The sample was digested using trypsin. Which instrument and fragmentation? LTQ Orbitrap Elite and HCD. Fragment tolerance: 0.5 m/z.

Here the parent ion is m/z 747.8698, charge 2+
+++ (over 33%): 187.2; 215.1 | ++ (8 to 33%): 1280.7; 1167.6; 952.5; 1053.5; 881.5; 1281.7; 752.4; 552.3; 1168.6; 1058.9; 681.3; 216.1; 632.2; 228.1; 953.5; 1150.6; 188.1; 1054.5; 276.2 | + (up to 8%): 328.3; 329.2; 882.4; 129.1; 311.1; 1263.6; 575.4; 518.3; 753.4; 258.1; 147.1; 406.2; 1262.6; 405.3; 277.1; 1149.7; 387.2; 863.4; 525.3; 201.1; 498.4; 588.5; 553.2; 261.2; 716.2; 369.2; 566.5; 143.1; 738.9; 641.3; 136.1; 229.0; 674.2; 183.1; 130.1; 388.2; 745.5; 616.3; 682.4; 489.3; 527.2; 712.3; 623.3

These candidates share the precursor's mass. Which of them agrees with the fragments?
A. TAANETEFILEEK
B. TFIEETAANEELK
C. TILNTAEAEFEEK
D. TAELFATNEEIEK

The answer is TILNTAEAEFEEK, option C.

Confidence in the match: 0.99
Assigned peaks:
y1	147.1
y2	276.2
y3	405.3
y4	552.3
y5	681.3
y6	752.4
y7	881.5
y8	952.5
y9	1053.5
y9++	527.2
y10	1167.6
y11	1280.7
b2	215.1
b3	328.3
y1-H2O	129.1
y3-H2O	387.2
y7-H2O	863.4
y10-H2O	1149.7
y10-NH3	1150.6
y11-H2O	1262.6
y11-NH3	1263.6
b5-H2O	525.3
a2	187.2
precursor-H2O++	738.9
y4 13C	553.2
y5 13C	682.4
y6 13C	753.4
y7 13C	882.4
y8 13C	953.5
y9 13C	1054.5
y10 13C	1168.6
y11 13C	1281.7